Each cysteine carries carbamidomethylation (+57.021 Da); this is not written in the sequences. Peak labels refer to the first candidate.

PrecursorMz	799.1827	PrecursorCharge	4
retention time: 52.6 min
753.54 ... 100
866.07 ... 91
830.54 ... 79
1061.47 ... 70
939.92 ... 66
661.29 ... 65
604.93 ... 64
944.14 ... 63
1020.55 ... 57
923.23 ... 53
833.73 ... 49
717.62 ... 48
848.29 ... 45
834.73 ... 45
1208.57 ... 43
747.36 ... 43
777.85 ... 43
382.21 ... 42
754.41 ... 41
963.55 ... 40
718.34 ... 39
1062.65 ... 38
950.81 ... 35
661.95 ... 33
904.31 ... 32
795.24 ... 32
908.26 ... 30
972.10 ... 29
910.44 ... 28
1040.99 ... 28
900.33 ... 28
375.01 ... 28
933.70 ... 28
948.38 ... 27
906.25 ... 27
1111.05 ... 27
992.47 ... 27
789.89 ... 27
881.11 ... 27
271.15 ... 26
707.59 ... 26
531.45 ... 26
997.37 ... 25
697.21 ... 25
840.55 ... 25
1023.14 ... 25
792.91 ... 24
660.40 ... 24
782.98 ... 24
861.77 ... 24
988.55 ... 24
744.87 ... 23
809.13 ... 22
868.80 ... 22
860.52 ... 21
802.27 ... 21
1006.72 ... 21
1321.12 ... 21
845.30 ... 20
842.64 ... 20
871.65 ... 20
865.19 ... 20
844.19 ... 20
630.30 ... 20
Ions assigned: b9²⁺ or y11²⁺ 531.45, b10²⁺ or y12²⁺ 604.93, y6 660.40, b11²⁺ 661.29, y14²⁺ or b12²⁺ 718.34, y7 747.36, b13²⁺ 753.54, b15²⁺ 830.54, y24³⁺ 833.73, y8 860.52, b17²⁺ 944.14, b8 948.38, y11 or b9 1061.47, y12 or b10 1208.57
Ranking:
#1 HGQLIFDHLFILAPGVQVFGGSLSPSEISK (almost certain, 99%)
Modified residues: none; Monoisotopic mass: 3192.6972 Da; Precursor mass error: +1.4 ppm; From protein: Dolichyl-diphosphooligosaccharide--protein glycosyltransferase 48 kDa subunit (ostb-1, P45971); Position in protein: 65-94; Taxon: Caenorhabditis elegans; Precursor neutral mass: 3192.702 Da; Order not fixed by the main ion series: H1-F6, D7-H8, L9-I11, L12-A13, P14-G15, V16-Q17, V18-S22, P25-K30

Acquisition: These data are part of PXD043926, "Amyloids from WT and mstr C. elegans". In terms of species, the sample is from Caenorhabditis elegans. Experimental condition: strain: N2; genotype: wild type; material: whole worms; time: young adult; extract: amyloid enrichment (water-recovered, NaCl-precipitated insoluble fraction). Proteolysis: trypsin. Spectra from Orbitrap Fusion Lumos, fragmentation method HCD. Fragments were measured at unit resolution, so match them within 0.5 m/z.